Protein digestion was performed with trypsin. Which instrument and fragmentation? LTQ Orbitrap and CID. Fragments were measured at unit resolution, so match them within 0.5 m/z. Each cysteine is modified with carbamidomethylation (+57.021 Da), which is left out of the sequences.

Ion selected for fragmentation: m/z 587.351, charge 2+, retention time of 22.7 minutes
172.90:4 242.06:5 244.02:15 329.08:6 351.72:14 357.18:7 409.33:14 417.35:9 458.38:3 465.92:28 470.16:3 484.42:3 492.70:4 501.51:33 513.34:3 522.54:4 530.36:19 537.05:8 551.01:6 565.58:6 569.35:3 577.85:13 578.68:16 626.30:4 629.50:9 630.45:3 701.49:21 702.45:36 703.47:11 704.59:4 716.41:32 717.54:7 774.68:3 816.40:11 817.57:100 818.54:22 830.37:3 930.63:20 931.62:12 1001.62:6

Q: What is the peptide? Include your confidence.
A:
1. TAAITSVLNKR [high]

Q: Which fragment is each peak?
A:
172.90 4 n/a
242.06 5 n/a
244.02 15 b3
329.08 6 n/a
351.72 14 n/a
357.18 7 b4
409.33 14 y7^2
417.35 9 y3
458.38 3 b5
465.92 28 y8^2
470.16 3 n/a
484.42 3 n/a
492.70 4 n/a
501.51 33 y9^2
513.34 3 y4-17
522.54 4 n/a
530.36 19 y4
537.05 8 y10^2
551.01 6 n/a
565.58 6 n/a
569.35 3 n/a
577.85 13 n/a
578.68 16 precursor-18^2
626.30 4 b7-18
629.50 9 y5
630.45 3 y5 M+1
701.49 21 n/a
702.45 36 n/a
703.47 11 n/a
704.59 4 n/a
716.41 32 y6
717.54 7 y6 M+1
774.68 3 n/a
816.40 11 n/a
817.57 100 y7
818.54 22 y7 M+1
830.37 3 n/a
930.63 20 y8
931.62 12 y8 M+1
1001.62 6 y9

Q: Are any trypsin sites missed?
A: 1 in total, after K10.

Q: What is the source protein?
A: Elongation factor Tu (tufA_2, A0A1F2PCN9, Acetobacterium wieringae), residues 29 to 39; number of other genes with the same peptide: 1.

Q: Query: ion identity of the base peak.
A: The peak at m/z 817.57 is y7: the last 7 residues (TSVLNKR), charge 1+.

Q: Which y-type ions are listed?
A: y3, y4, y5, y6, y7, y8, y9 and y10.